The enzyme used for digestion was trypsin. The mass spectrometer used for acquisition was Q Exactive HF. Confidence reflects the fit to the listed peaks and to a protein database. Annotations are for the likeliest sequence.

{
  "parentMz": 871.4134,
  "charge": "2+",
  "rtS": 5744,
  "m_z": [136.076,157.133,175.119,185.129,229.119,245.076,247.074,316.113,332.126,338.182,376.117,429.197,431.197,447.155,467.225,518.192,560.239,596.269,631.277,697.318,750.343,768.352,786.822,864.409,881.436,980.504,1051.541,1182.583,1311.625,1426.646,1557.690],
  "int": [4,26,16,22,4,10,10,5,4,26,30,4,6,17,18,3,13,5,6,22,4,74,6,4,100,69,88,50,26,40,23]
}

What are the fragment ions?
175.12 -> y(1) +R; 338.18 -> y(2) +Y; 467.23 -> y(3) +E; 596.27 -> y(4) +E; 697.32 -> y(5) +T; 768.35 -> y(6) +A; 881.44 -> y(7) +I; 980.50 -> y(8) +V; 1051.54 -> y(9) +A; 1182.58 -> y(10) +M; 1311.63 -> y(11) +E; 1426.65 -> y(12) +D; 1557.69 -> y(13) +M; 185.13 -> b(2) +AL; 431.20 -> b(4) +MD; 560.24 -> b(5) +E; 750.34 -> y(6)-H2O; 864.41 -> y(7)-NH3; 157.13 -> a(2); 245.08 -> internal-DE; 247.07 -> internal-MD; 332.13 -> internal-EMA; 376.12 -> internal-MDE; 447.16 -> internal-DEMA; 136.08 -> immonium Y

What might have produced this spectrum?
ALMDEMAVIATEEYR
Confidence in the match: 0.99